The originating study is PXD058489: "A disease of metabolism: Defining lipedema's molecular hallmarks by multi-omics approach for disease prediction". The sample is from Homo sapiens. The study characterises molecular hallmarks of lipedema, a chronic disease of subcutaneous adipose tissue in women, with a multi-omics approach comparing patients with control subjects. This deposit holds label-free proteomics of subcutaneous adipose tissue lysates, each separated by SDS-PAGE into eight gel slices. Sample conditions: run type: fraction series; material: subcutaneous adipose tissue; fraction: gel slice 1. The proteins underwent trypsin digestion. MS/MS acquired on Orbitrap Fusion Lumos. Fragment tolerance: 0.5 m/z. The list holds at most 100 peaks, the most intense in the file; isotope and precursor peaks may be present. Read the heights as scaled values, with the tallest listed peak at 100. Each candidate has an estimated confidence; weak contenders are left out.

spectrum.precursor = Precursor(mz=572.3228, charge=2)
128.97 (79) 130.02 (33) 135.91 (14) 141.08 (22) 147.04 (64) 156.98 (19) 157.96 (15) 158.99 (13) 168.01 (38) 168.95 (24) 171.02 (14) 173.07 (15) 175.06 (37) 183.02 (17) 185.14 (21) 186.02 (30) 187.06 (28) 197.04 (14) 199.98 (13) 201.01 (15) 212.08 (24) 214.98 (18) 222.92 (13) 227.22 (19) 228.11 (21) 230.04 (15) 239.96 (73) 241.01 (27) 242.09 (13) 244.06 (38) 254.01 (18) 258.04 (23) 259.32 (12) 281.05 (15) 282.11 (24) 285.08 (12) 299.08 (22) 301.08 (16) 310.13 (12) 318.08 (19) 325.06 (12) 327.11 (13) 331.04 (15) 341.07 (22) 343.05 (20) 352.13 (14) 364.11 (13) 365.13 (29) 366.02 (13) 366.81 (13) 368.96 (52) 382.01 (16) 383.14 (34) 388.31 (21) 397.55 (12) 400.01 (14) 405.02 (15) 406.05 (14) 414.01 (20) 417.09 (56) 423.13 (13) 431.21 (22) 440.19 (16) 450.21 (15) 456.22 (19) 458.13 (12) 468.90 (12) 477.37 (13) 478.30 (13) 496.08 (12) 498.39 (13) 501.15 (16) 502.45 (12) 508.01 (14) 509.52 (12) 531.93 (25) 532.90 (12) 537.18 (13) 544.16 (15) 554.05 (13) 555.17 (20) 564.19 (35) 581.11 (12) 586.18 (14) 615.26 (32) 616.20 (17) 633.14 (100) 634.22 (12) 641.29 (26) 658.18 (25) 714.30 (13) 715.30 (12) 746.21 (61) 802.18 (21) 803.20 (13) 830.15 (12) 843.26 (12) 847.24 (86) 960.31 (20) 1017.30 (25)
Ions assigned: 128.97 is y1-H2O, 147.04 is y1, 244.06 is y2, 501.15 is y4, 564.19 is precursor-NH3^2
Potential peptides: {"KKGAEEEKPK": "moderate"}